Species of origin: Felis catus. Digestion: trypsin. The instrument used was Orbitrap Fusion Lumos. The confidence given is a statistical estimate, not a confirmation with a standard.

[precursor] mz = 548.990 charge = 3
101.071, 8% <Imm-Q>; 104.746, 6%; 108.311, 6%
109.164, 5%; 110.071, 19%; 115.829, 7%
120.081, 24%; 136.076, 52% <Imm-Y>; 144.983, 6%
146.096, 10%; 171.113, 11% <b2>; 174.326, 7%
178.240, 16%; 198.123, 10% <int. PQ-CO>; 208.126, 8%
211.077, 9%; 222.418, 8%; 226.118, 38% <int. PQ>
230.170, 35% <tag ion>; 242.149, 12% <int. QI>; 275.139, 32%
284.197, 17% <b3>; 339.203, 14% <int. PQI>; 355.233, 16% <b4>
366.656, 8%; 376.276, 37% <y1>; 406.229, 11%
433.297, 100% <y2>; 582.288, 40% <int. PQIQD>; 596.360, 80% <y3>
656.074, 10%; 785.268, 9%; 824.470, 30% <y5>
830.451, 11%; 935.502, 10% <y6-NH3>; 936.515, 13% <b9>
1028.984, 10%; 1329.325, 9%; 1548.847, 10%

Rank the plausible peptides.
{"LGLAPQIQDLYGK(tmt)": "confident"}